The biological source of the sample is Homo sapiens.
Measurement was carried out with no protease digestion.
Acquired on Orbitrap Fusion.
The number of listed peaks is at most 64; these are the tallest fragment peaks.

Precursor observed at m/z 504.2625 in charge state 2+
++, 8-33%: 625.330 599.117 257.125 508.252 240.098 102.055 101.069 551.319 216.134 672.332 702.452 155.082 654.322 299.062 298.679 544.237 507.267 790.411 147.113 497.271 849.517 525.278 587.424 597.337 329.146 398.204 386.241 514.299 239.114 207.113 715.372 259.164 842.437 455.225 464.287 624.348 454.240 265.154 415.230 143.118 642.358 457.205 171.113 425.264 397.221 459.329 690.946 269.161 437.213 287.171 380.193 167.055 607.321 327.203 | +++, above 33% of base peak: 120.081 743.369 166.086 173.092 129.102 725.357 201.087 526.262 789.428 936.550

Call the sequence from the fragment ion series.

Precursor at m/z 504.2625 and 2+, hence neutral mass 1006.510 Da.

y series, read from the C-terminus, beginning at water plus a proton (19.018):
y1 166.086: +147.068 = F
y2 265.154: +99.068 = V
y4 464.287: +199.133 = perhaps A + K (order unknown)
y5 551.319: +87.032 = S
How far from the last y ion to MH+? 456.20 = a gap of unknown composition

b series, read from the N-terminus, starting from a proton (1.007):
b2 201.087: +200.080 = perhaps A + E, or C + P (order unknown)
b3 329.146: +128.059 = Q
b4 457.205: +128.059 = Q
b5 544.237: +87.032 = S
b6 672.332: +128.095 = K
b7 743.369: +71.037 = A
b8 842.437: +99.068 = V
What is left from the last b ion to MH+ less water: 147.07 = F

Result: [gap 200.080]QQSKAVF, incomplete where a mass is shown.

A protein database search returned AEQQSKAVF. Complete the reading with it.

200.080: AE, 200.080 by calculation
The peptide's calculated mass is 1006.508 Da.

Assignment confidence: 0.99
Peak annotations:
| m/z | ion |
|---|---|
| 102.055 | Imm-E |
| 120.081 | Imm-F |
| 143.118 | int. AV-CO |
| 166.086 | y1 |
| 171.113 | int. AV |
| 173.092 | a2 |
| 201.087 | b2 |
| 216.134 | int. SK |
| 257.125 | int. QQ |
| 265.154 | y2 |
| 269.161 | int. SKA-H2O |
| 287.171 | int. SKA |
| 329.146 | b3 |
| 386.241 | int. SKAV |
| 415.230 | int. QSKA |
| 457.205 | b4 |
| 464.287 | y4 |
| 544.237 | b5 |
| 551.319 | y5 |
| 654.322 | b6-H2O |
| 672.332 | b6 |
| 715.372 | a7 |
| 725.357 | b7-H2O |
| 743.369 | b7 |
| 789.428 | y7-H2O |
| 790.411 | y7-NH3 |
| 842.437 | b8 |
Probably mixed in: ASFDKAKLK (2+, m/z 504.30): y1 147.113, y4 459.329, y5 587.424, y6 702.452, y7 849.517, y8 936.550